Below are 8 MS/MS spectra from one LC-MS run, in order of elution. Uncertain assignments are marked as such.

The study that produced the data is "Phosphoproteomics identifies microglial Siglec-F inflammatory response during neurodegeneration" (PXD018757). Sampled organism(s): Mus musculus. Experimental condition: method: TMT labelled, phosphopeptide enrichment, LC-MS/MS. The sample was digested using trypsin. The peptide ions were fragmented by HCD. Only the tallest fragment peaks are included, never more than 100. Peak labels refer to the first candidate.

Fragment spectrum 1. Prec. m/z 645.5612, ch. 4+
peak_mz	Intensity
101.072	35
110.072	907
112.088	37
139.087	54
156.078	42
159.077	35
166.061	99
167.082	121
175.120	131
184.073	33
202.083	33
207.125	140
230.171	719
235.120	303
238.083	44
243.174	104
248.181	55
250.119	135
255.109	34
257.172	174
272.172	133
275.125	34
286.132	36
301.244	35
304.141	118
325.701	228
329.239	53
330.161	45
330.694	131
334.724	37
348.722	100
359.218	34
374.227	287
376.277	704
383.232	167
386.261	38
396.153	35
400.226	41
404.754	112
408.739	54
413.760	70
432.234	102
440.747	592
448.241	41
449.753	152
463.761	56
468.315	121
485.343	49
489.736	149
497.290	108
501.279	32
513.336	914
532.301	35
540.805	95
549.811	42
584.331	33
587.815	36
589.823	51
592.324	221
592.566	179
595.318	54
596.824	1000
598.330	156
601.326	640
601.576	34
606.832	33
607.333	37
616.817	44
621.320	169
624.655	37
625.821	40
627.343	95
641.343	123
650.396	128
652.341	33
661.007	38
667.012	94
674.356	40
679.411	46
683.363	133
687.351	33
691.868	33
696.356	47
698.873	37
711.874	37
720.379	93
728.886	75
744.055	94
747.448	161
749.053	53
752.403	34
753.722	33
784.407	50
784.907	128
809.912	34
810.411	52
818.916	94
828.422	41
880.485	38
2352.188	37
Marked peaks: immonium Q = 101.072; immonium H = 110.072; immonium R-NH3 = 112.088; TG internal = 159.077; SN-H2O internal = 184.073; SN internal = 202.083; PH-CO internal = 207.125; cleaved tag = 230.171; PH internal = 235.120; b(2)^2 = 243.174; y(2)^2 = 257.172; HH internal = 275.125; a(1) = 301.244; y(3)^2 = 325.701; b(1) = 329.239; b(4)^2 = 348.722; y(4)^2 = 374.227; y(1) = 376.277; b(5)-H3PO4^2 = 383.232; y(5)-H3PO4^2 = 408.739; b(6)-H3PO4^2 = 440.747; b(2)-NH3 = 468.315; b(2) = 485.343; b(6)^2 = 489.736; b(7)-H3PO4^2 = 497.290; y(7)-H3PO4^2 = 501.279; y(2) = 513.336; b(8)-H3PO4^2 = 540.805; y(9)-H3PO4^2 = 595.318; b(10)-H3PO4^2 = 641.343; y(3) = 650.396; y(10)-H3PO4^2 = 652.341; b(4)-NH3 = 679.411; b(11)-H3PO4^2 = 691.868; b(12)-H3PO4^2 = 720.379; y(4) = 747.448; y(12)-H3PO4^2 = 752.403; b(13)-H3PO4^2 = 784.407; y(13)-H3PO4^2 = 809.912; y(13)-H3PO4^2 iso1 = 810.411; b(6)-H3PO4 = 880.485
Rank 1: (tmt)-VRPNS(ph)DLSNSTGQS(ph)PHHK(tmt)
Est. probability: 99%
Other candidates: none
Mods: a TMT 6/10/11-plex tag on the N-terminus, phosphorylation on S5, phosphorylation on S14 and a TMT 6/10/11-plex tag on K18

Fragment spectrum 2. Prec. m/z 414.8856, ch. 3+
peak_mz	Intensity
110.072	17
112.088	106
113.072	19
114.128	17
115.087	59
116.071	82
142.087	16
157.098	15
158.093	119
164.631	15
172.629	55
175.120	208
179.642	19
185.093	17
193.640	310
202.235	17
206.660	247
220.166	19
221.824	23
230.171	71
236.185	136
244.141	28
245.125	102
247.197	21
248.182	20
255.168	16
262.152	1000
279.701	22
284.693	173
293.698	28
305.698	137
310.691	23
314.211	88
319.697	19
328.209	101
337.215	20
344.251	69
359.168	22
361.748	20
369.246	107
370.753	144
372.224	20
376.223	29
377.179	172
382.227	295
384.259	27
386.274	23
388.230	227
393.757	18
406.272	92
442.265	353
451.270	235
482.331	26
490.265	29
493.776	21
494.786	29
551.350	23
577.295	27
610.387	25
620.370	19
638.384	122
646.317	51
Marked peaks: immonium R-NH3 = 112.088; y(1)-NH3 = 158.093; y(1) = 175.120; b(1)^2 = 193.640; cleaved tag = 230.171; y(2)-H2O = 244.141; y(2)-NH3 = 245.125; y(2) = 262.152; b(3)-H3PO4^2 = 284.693; b(4)-H3PO4^2 = 328.209; y(3)-H2O = 359.168; y(3) = 377.179; precursor-H3PO4^3 = 382.227; b(1) = 386.274; b(6)-H3PO4^2 = 442.265; b(2)-NH3 = 482.331; y(4) = 490.265; y(5) = 577.295; y(6)-H3PO4 = 646.317
Rank 1: (tmt)-RIS(ph)SLDSR
Est. probability: 95%
Other candidates: none
Mods: a TMT 6/10/11-plex tag on the N-terminus and phosphorylation on S3

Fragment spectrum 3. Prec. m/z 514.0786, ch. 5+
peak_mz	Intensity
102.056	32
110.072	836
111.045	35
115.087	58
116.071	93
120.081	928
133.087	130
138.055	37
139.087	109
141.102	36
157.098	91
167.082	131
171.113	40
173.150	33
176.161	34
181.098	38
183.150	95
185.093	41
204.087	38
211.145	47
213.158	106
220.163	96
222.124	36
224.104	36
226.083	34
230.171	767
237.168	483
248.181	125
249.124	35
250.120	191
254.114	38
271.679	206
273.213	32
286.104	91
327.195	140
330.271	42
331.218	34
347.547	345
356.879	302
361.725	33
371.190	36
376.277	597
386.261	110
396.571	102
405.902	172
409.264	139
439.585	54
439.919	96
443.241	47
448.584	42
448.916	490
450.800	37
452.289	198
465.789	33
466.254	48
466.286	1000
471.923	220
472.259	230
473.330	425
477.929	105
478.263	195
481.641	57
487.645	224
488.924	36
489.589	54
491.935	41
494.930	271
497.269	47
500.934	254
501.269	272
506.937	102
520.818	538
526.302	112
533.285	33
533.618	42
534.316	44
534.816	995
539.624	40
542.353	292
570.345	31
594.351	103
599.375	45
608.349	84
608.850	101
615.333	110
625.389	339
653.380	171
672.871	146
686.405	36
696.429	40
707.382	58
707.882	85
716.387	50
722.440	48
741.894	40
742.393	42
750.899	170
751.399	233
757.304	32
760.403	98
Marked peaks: immonium E = 102.056; immonium H = 110.072; immonium F = 120.081; SP-CO internal = 157.098; SP-H2O internal = 167.082; PL-CO internal = 183.150; SP internal = 185.093; PL internal = 211.145; cleaved tag = 230.171; y(2)^2 = 237.168; y(3)-H3PO4^2 = 271.679; b(1) = 331.218; b(5)^3 = 356.879; y(4)^2 = 371.190; y(1) = 376.277; b(6)^3 = 405.902; b(3)^2 = 409.264; b(7)^3 = 448.916; b(4)^2 = 466.286; y(2) = 473.330; b(8)^3 = 477.929; b(9)^3 = 506.937; b(5)-NH3^2 = 526.302; b(5)^2 = 534.816; y(3)-H3PO4 = 542.353; b(6)^2 = 608.349; b(6)^2 iso1 = 608.850; b(7)^2 = 672.871; b(8)-H2O^2 = 707.382; b(8)-H2O^2 iso1 = 707.882; b(8)^2 = 716.387; b(9)-H2O^2 = 750.899; b(9)-H2O^2 iso1 = 751.399
Rank 1: (tmt)-TEK(tmt)NHFESSPLPTS(ph)PK(tmt)
Est. probability: 85%
Other candidates: (tmt)-TEK(tmt)NHFESS(ph)PLPTSPK(tmt) 10%
Too few site-determining ions to place the modification firmly.
Mods: a TMT 6/10/11-plex tag on the N-terminus, a TMT 6/10/11-plex tag on K3, phosphorylation on S14 and a TMT 6/10/11-plex tag on K16

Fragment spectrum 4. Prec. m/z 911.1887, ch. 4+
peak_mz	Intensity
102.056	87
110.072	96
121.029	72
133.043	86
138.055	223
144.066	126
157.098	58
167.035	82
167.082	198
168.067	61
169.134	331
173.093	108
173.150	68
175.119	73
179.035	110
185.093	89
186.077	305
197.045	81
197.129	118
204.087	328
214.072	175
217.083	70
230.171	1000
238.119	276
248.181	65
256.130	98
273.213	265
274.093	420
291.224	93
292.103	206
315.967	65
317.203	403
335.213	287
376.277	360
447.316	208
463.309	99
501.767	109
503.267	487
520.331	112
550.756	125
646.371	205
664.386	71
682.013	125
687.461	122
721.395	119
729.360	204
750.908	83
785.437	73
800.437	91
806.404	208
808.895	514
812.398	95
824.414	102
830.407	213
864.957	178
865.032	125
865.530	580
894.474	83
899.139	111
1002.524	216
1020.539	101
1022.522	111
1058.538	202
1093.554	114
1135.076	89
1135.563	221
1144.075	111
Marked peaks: immonium E = 102.056; immonium C(cam) = 133.043; cleaved tag = 230.171; PSA-H2O internal = 238.119; PSA internal = 256.130; y(1) = 376.277; y(2) = 463.309; y(8)-H3PO4^2 = 501.767; b(3) = 503.267; y(3) = 520.331; y(8)^2 = 550.756; y(5)-H3PO4 = 646.371; b(5) = 729.360; b(10)^2 = 750.908; b(11)^2 = 800.437; y(6)-H3PO4 = 806.404; b(6)-H2O = 812.398; b(6) = 830.407; b(12)^2 = 864.957; y(8)-H3PO4 = 1002.524; b(16)^2 = 1022.522; b(18)^2 = 1093.554; b(19)-H2O^2 = 1135.076; b(19)-NH3^2 = 1135.563; b(19)^2 = 1144.075
Rank 1: (tmt)-GSEPETPSEK(tmt)VEGSNGAATPSAPVC(cam)GS(ph)GSK(tmt)
Est. probability: 80%
Other candidates: (tmt)-GSEPETPSEK(tmt)VEGSNGAAT(ph)PSAPVC(cam)GSGSK(tmt) 5%
Too few site-determining ions to place the modification firmly.

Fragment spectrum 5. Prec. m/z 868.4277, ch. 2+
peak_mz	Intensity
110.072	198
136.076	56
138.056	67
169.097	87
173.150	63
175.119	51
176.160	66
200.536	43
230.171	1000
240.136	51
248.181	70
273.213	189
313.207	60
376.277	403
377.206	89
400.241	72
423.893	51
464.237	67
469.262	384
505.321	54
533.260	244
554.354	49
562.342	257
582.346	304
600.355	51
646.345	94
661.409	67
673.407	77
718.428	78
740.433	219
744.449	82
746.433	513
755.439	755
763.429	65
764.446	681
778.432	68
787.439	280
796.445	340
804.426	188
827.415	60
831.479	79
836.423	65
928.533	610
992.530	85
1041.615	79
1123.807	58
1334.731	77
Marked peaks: cleaved tag = 230.171; y(1) = 376.277; b(1) = 377.206; b(2)-CH4SO = 400.241; b(2) = 464.237; y(2) = 505.321; b(3)-H3PO4 = 533.260; y(3) = 562.342; b(4)-H3PO4 = 646.345; y(4) = 661.409; y(5)-CH4SO = 744.449; y(6)-CH4SO = 831.479; precursor-CH4SO^2 = 836.423; y(7)-CH4SO = 928.533; y(7) = 992.530; y(8)-CH4SO = 1041.615
Rank 1: (tmt)-M(ox)SS(ph)IPSM(ox)VGEK(tmt)
Est. probability: 95%
Other candidates: none
Mods: a TMT 6/10/11-plex tag on the N-terminus, oxidation on M1, phosphorylation on S3, oxidation on M7 and a TMT 6/10/11-plex tag on K11

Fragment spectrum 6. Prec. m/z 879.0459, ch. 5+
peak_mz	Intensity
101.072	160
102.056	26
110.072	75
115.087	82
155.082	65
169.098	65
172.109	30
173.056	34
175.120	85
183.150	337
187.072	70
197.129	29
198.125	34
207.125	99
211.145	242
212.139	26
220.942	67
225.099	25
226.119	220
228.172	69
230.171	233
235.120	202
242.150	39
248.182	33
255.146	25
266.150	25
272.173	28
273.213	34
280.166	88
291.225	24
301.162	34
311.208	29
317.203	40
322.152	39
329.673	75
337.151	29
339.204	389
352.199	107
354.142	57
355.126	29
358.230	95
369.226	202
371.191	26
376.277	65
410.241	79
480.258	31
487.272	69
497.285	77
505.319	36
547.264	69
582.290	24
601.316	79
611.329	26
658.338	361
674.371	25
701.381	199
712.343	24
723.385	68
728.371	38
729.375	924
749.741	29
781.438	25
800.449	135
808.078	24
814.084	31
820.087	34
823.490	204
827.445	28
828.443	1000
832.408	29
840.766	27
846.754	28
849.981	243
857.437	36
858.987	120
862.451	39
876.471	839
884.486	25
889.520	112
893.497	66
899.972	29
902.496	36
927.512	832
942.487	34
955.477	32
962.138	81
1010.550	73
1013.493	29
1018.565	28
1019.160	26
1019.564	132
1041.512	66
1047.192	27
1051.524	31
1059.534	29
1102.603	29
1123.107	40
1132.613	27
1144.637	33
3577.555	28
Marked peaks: immonium Q = 101.072; immonium E = 102.056; immonium H = 110.072; GP internal = 155.082; PA internal = 169.098; GD internal = 173.056; y(1) = 175.120; PL-CO internal = 183.150; GE internal = 187.072; VP internal = 197.129; PQ-CO internal = 198.125; PH-CO internal = 207.125; PL internal = 211.145; PQ internal = 226.119; cleaved tag = 230.171; PH internal = 235.120; LQ internal = 242.150; y(2)-NH3 = 255.146; PAP internal = 266.150; y(2) = 272.173; PLQ internal = 339.204; y(3)-NH3 = 352.199; b(1) = 358.230; y(3) = 369.226; PLQA internal = 410.241; y(5)-NH3 = 480.258; b(2) = 487.272; y(5) = 497.285; PLQAGD internal = 582.290; b(3) = 601.316; y(6) = 611.329; b(4) = 658.338; a(5) = 701.381; b(5)-NH3 = 712.343; b(5) = 729.375; a(6) = 800.449; b(6) = 828.443; y(15)-H2O^2 = 849.981; y(15)^2 = 858.987; y(9) = 876.471; y(16)-H3PO4^2 = 893.497; b(7) = 927.512; y(16)^2 = 942.487; y(18)-H3PO4^2 = 1010.550; y(28)^3 = 1019.160; y(18)^2 = 1059.534; y(20)-H3PO4^2 = 1123.107
Rank 1: (tmt)-QENGAVVPLQAGDGEEGPAPQPHS(ph)PPSTK(tmt)TPPANGAPPR
Est. probability: 65%
Other candidates: (tmt)-QENGAVVPLQAGDGEEGPAPQPHSPPS(ph)TK(tmt)TPPANGAPPR 10%; (tmt)-QENGAVVPLQAGDGEEGPAPQPHSPPSTK(tmt)T(ph)PPANGAPPR 5%; (tmt)-QENGAVVPLQAGDGEEGPAPQPHSPPST(ph)K(tmt)TPPANGAPPR 5%
Too few site-determining ions to place the modification firmly.

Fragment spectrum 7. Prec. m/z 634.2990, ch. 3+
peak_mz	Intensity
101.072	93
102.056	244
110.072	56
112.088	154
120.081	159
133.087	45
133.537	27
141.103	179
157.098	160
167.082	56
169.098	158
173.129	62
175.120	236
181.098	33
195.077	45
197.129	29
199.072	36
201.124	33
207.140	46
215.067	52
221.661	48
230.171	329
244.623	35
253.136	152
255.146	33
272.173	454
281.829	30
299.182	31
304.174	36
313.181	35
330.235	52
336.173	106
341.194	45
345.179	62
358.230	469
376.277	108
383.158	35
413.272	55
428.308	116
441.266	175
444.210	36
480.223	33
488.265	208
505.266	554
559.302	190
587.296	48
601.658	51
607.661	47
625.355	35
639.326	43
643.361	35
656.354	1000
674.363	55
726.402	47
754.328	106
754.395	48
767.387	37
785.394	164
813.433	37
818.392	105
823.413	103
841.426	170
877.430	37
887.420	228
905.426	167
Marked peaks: immonium Q = 101.072; immonium E = 102.056; immonium R-NH3 = 112.088; immonium F = 120.081; PA-CO internal = 141.103; PA internal = 169.098; SL-CO internal = 173.129; y(1) = 175.120; SL internal = 201.124; cleaved tag = 230.171; y(2)-NH3 = 255.146; y(2) = 272.173; a(1) = 330.235; y(3)-H3PO4 = 341.194; b(1) = 358.230; b(2)-CH4SO = 441.266; y(4)-H3PO4 = 488.265; b(2) = 505.266; y(5)-H3PO4 = 559.302; b(4)-CH4SO = 625.355; y(6)-H3PO4 = 656.354; y(6) = 754.328; b(5)-CH4SO = 754.395; y(7)-H3PO4 = 785.394; b(5) = 818.392; b(6)-CH4SO = 841.426; a(6) = 877.430; b(6)-H2O = 887.420; b(6) = 905.426
Rank 1: (tmt)-QM(ox)PSESLEPAFS(ph)PR
Est. probability: 99%
Other candidates: none
Mods: a TMT 6/10/11-plex tag on the N-terminus, oxidation on M2 and phosphorylation on S12

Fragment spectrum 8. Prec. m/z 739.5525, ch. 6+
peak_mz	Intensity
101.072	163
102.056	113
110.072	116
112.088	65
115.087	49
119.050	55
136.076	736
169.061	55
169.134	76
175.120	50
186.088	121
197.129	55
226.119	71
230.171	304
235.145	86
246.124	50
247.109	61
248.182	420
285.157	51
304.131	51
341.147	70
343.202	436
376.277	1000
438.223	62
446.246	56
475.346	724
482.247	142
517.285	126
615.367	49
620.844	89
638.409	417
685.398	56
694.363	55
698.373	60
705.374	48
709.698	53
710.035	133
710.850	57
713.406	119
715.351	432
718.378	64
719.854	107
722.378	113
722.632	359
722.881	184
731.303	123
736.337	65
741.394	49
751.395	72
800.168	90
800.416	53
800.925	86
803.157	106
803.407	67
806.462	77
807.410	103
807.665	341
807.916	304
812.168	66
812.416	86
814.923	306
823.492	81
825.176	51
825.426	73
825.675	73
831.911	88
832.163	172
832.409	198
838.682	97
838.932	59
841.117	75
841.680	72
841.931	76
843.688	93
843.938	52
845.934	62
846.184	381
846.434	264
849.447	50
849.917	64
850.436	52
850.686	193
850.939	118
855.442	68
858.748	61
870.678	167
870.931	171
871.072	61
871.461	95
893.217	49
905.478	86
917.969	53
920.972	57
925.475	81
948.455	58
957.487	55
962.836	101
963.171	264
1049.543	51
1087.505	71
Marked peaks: immonium Q = 101.072; immonium E = 102.056; immonium R-NH3 = 112.088; immonium Y = 136.076; PGA internal = 226.119; cleaved tag = 230.171; PQD internal = 341.147; ATIG internal = 343.202; y(1) = 376.277; b(2) = 446.246; y(2) = 475.346; b(3) = 517.285; b(9)^2 = 620.844; y(3) = 638.409; b(11)-NH3^2 = 698.373; b(5) = 713.406; b(12)-H2O^2 = 741.394; b(19)^3 = 751.395; y(5)-NH3 = 806.462; b(13)^2 = 814.923; y(5) = 823.492; y(21)^3 = 846.434; b(14)^2 = 871.461
Rank 1: (tmt)-ESAPVIREEATSELPGAERPGRPASS(ph)PQDATIGQYVK(tmt)
Est. probability: 55%
Other candidates: (tmt)-ESAPVIREEATSELPGAERPGRPAS(ph)SPQDATIGQYVK(tmt) 15%; (tmt)-ESAPVIREEATSELPGAERPGRPASSPQDAT(ph)IGQYVK(tmt) 10%
Too few site-determining ions to place the modification firmly.